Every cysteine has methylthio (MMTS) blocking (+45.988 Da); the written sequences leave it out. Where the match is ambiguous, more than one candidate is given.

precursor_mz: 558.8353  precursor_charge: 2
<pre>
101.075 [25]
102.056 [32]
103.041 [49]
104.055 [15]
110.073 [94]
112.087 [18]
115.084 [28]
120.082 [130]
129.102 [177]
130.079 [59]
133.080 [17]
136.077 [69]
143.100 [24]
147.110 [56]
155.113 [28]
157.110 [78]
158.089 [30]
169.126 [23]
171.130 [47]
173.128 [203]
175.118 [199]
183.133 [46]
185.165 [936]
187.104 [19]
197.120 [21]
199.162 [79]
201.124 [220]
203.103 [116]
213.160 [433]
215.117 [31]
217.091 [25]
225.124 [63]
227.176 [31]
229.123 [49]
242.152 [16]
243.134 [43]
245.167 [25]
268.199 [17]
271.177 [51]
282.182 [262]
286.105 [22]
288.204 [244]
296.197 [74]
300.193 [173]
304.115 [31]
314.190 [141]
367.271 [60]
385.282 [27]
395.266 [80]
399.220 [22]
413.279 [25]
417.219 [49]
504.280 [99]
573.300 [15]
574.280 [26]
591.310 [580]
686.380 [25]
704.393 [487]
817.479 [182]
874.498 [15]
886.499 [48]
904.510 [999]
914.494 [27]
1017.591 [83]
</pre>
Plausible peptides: {"VLSLISSEIR": "almost certain"}
Chemical formula: C49H89N13O16
Theoretical neutral mass: 1115.6550 Da
Precursor error: +0.9 ppm
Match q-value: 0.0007
Source protein: Calcyclin-binding protein (KY290_033512, A0ABQ7U0I6)
Stretches of unproven order: S7-E8
Annotated peaks: {"102.06": "imm(E)", "112.09": "imm(R-NH3)", "157.11": "y1-H2O", "173.13": "internal LS-CO", "175.12": "y1", "185.17": "a2", "201.12": "internal LS", "213.16": "b2", "225.12": "internal EI-H2O", "227.18": "internal LI", "243.13": "internal EI", "271.18": "y2-NH3", "282.18": "b3-H2O", "286.11": "internal SSE-H2O", "288.20": "y2", "300.19": "b3", "304.12": "internal SSE", "385.28": "a4", "395.27": "b4-H2O", "413.28": "b4", "504.28": "y4", "573.30": "y5-H2O", "574.28": "y5-NH3", "591.31": "y5", "686.38": "y6-H2O", "704.39": "y6", "817.48": "y7", "886.50": "y8-H2O", "904.51": "y8", "1017.59": "y9"}

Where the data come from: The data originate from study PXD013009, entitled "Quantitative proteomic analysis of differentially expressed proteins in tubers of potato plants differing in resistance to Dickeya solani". Species: Solanum tuberosum. The sample: material: tuber tissue. Digestion was done with trypsin. The instrument was Q Exactive.